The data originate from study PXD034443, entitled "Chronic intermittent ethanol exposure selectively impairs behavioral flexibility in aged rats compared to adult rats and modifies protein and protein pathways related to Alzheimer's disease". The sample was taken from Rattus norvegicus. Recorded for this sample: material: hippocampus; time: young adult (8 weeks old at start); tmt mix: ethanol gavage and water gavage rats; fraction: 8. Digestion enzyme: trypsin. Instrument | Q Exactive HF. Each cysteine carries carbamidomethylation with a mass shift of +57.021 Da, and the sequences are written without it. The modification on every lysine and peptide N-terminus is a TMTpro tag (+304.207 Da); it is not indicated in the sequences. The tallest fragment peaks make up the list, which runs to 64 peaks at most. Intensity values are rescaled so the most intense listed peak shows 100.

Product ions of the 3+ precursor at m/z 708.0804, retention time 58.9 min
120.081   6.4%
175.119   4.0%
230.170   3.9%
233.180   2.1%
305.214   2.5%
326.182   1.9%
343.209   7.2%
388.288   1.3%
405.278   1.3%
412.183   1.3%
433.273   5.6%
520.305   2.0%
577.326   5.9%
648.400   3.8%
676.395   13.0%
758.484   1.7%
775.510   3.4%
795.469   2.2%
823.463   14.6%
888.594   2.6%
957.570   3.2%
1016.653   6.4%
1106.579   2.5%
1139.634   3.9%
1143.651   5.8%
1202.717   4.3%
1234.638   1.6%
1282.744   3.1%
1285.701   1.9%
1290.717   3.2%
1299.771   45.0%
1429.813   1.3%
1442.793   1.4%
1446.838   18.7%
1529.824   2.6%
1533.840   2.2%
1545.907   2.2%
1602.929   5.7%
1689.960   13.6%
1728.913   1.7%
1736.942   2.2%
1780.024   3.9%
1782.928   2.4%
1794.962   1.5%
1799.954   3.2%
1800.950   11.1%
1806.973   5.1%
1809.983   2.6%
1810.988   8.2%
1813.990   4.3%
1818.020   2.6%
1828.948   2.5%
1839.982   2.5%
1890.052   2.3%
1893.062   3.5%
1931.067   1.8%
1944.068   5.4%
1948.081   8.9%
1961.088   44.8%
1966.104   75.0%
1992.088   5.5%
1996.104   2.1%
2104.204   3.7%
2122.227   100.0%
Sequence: QSGVFPGEQIKPAR [firm]
Modified residues: only the fixed ones
Formula: C83[13C]14H158N22[15N]4O26
Explained intensity: 56%
Bonds covered: 11 of 13
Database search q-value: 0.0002
Protein's organism: Rattus norvegicus
Interpreted peaks:
  120.081 F immonium
  175.119 y1
  305.214 intact tag
  326.182 y3-NH3
  343.209 y3
  405.278 a1
  412.183 int PGEQ
  433.273 b1
  520.305 b2
  577.326 b3
  648.400 a4
  676.395 b4
  758.484 y4-NH3
  775.510 y4
  795.469 a5
  823.463 b5
  888.594 y5
  957.570 int PGEQIK
  1016.653 y6
  1106.579 b8
  1202.717 y8
  1234.638 b9
  1282.744 y9-NH3
  1299.771 y9
  1429.813 y10-NH3
  1446.838 y10
  1545.907 y11
  1602.929 y12
  1689.960 y13
  1780.024 b11
  2122.227 precursor